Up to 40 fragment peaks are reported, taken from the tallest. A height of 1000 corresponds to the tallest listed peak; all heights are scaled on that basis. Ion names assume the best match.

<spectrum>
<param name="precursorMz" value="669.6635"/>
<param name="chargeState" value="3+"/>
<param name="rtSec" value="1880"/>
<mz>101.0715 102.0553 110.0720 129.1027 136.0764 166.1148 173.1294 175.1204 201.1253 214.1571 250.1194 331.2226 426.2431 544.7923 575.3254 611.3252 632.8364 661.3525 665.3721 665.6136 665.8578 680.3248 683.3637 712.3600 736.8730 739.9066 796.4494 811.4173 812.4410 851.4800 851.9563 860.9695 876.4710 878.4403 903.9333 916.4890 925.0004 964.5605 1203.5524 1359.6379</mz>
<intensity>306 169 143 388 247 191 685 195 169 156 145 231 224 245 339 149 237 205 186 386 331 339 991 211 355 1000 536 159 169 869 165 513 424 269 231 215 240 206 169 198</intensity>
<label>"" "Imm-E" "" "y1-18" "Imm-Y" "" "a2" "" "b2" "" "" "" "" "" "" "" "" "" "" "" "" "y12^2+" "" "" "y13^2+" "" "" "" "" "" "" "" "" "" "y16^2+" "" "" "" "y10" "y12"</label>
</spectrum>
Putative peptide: SLGNYIGVYESGREMFGK
Match confidence: low
Observed mass: 2005.969 Da

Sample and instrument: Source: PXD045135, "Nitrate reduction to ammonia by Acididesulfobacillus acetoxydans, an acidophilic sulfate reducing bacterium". Sample species: Acididesulfobacillus acetoxydans. Conditions of this sample: strain: DSM 29876; material: cells; medium: anoxic basal medium with glycerol and yeast extract; time: mid-exponential phase; treatment: nitrate as electron acceptor (20 mM nitrate). Cleaved with trypsin. Note that the data were acquired on Orbitrap Exploris 480 with HCD fragmentation.